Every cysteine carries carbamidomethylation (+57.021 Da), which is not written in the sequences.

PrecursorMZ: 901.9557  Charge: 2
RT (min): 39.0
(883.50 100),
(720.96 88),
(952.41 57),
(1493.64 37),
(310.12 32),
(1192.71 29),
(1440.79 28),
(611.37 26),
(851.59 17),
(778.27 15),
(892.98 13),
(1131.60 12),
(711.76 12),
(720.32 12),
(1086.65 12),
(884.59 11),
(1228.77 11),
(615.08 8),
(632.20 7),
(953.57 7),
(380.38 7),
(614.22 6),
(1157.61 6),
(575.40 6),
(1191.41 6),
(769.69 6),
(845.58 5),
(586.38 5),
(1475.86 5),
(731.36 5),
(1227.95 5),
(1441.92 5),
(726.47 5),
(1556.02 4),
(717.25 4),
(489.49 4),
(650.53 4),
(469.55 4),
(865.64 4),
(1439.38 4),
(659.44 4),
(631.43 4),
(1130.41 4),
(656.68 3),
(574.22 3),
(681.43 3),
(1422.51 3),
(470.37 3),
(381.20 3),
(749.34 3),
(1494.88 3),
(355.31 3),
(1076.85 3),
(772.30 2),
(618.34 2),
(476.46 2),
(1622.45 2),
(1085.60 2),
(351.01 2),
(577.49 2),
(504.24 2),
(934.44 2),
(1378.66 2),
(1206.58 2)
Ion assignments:
- y2 +ER(+6.02), 310.12
- y4 +WD, 611.37
- y5 +D, 726.47
- y7 +PE, 952.41
- y8 +K(+6.02), 1086.65
- y9 +A, 1157.61
- y10 +A, 1228.77
- y12 +PD, 1440.79
- y12++, 720.96
- y13++ +D, 778.27
- y14++ +K(+6.02), 845.58
- b5, 575.40
- b8 +AAK(+6.02), 851.59
- b11 +PED, 1192.71
- b12 +W, 1378.66
- b13 +D, 1493.64
- y7-H2O, 934.44
- b13-H2O, 1475.86
- a6, 618.34
- precursor-H2O++, 892.98
- y7 iso1, 953.57
- y12 iso1, 1441.92
Match: IK(+6.02)DPDAAK(+6.02)PEDWDER(+6.02) (0.99)
Chemical formula: C59[13C]18H117N21O28 | Theoretical neutral mass: 1801.8981 Da | Organism: Mus musculus | Measured neutral mass: 1801.897 Da

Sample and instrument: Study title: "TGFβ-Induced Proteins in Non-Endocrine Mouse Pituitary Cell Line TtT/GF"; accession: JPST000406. The specimen is from Mus musculus. TtT/GF cells SILAC-labelled (light Arg/Lys vs 13C6 Arg/Lys); vehicle (light) mixed with TGFβ or SB431542 (heavy) samples; proteins fractionated into about 24 fractions; LC-MS/MS on LTQ Orbitrap. Experimental condition: strain: TtT/GF; material: cultured cells; silac mix: vehicle (light) and SB431542 TGFβ receptor I inhibitor (heavy); fraction: fraction 3. Cleavage enzyme: trypsin. Instrument for these spectra: LTQ Orbitrap. Fragments were measured at unit resolution, so match them within 0.5 m/z.